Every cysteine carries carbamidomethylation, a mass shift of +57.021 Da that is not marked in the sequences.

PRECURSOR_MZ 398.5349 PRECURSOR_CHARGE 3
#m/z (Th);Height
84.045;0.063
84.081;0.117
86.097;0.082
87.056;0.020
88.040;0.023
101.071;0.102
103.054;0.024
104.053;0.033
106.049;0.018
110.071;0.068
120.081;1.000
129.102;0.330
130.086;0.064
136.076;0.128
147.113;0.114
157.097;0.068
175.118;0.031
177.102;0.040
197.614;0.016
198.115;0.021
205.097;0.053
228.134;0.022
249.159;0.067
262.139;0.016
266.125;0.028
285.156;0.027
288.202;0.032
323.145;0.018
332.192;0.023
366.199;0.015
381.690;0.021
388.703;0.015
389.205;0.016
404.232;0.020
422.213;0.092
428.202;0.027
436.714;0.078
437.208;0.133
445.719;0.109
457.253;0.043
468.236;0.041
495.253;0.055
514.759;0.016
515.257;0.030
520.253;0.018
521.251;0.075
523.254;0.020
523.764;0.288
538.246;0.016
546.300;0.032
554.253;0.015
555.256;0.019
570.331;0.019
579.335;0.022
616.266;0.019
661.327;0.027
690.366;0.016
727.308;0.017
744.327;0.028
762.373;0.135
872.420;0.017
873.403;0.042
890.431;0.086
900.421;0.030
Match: FGVQTDRQDK
Probability correct: 99%
Other possibilities: none close
Modified residues: none
Formula: C50H80N16O18
Calculated mass: 1192.5836 Da
Order not shown by the fragments: R7-Q8
Fragment matches: imm F 120.081, y1-H2O 129.102, y9²⁺ 523.764, y6 762.373, y7-NH3²⁺ 437.208, imm K-NH3 84.081, y1 147.113, y7²⁺ 445.719, imm Q 101.071, y7 890.431, y7-H2O²⁺ 436.714, int GV 157.097, y1-NH3 130.086, imm Q-NH3 84.045, y8²⁺ 495.253, b2 205.097, y7-NH3 873.403, a2 177.102, y4 546.300, b5-H2O 515.257, y5 661.327, int GVQ 285.156, imm D 88.040, int VQ 228.134, y6²⁺ 381.690, y7-H2O 872.420, y9-H2O²⁺ 514.759, y2 262.139

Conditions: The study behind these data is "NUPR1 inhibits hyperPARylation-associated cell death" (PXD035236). The sample under study is from Homo sapiens. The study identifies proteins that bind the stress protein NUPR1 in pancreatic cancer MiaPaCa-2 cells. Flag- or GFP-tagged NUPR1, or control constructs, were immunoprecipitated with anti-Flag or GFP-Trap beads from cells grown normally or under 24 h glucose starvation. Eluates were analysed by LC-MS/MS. Recorded for this sample: strain: MiaPaCa-2; material: cell lysate immunoprecipitate; genotype: Flag-NUPR1 overexpression; treatment: glucose starvation; time: 24 h; extract: anti-Flag immunoprecipitation. Proteins were proteolysed with trypsin. Mass spectrometer: Q Exactive Plus. Fragmentation method: HCD.